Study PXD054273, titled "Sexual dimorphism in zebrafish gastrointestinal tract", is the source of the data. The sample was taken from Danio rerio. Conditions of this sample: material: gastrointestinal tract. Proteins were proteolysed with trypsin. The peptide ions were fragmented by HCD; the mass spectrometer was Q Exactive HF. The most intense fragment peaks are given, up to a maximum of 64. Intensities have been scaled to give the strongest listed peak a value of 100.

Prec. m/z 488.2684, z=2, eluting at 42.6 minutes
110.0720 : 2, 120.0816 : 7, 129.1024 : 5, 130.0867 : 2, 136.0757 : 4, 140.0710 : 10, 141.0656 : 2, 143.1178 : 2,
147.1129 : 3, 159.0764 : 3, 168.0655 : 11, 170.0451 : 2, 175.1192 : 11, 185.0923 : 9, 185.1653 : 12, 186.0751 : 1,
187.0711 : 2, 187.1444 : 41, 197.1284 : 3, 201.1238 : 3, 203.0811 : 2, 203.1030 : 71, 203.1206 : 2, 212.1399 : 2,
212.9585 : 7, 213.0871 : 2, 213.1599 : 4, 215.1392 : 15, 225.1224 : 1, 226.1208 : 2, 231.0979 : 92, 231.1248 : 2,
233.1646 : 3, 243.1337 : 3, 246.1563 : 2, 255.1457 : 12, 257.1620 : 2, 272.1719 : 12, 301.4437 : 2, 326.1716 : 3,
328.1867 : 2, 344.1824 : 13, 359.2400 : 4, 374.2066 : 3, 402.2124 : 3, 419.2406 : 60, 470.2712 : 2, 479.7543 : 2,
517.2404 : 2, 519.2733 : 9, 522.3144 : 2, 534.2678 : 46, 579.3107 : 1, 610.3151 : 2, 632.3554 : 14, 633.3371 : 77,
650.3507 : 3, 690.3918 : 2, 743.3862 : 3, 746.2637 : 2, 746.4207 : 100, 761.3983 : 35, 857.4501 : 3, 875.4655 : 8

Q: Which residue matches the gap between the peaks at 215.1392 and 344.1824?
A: The gap comes to 129.0432. The residue that fits is glutamate (E), residue mass 129.0426.

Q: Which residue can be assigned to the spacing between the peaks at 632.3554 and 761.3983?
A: Gap: 129.0429 | Match: glutamate (E) | Residue mass: 129.0426

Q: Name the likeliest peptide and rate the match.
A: TLELC[+57.0215]IAR
How sure: confident

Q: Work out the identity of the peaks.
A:
y1	175.1192
a2	187.1444
b2-H2O	197.1284
b2	215.1392
y2	246.1563
b3-H2O	326.1716
b3	344.1824
y3	359.2400
p-NH3++	479.7543
y4	519.2733
y5	632.3554
y6-H2O	743.3862
y6	761.3983
y7-NH3	857.4501

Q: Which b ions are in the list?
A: b2 and b3.

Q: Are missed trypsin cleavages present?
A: No site was missed.

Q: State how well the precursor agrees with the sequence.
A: The deviation from the calculated m/z of 488.2682 is +0.4 ppm.